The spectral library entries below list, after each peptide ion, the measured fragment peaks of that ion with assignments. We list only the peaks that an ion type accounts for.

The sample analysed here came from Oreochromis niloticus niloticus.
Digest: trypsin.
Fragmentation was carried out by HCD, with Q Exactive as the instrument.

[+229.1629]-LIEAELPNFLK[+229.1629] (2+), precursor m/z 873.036
102.056 ... 3 immonium E
120.081 ... 9 immonium F
201.087 ... 1 internal EA
212.103 ... 10 internal PN
230.171 ... 100 tag ion
315.260 ... 29 a(1)
343.255 ... 63 b(1)
359.172 ... 10 internal PNF
376.276 ... 49 y(1)
428.345 ... 7 a(2)
443.216 ... 1 internal IEAE
456.339 ... 32 b(2)
472.256 ... 4 internal LPNF
489.361 ... 20 y(2)
557.386 ... 6 a(3)
585.383 ... 34 b(3)
628.427 ... 3 a(4)
636.430 ... 13 y(3)
656.419 ... 20 b(4)
733.448 ... 1 y(4)-NH3
750.474 ... 5 y(4)
757.468 ... 10 a(5)
785.463 ... 68 b(5)
830.500 ... 2 y(5)-NH3
847.526 ... 79 y(5)
864.029 ... 3 prec-H2O^2
864.527 ... 7 prec-NH3^2
870.550 ... 5 a(6)
898.547 ... 46 b(6)
960.610 ... 14 y(6)
1089.649 ... 7 y(7)
1109.642 ... 4 b(8)
1160.690 ... 10 y(8)
1256.716 ... 5 b(9)
1289.734 ... 12 y(9)
1369.790 ... 3 b(10)
1370.794 ... 3 b(10)+i
1402.818 ... 11 y(10)
Reliability: 99%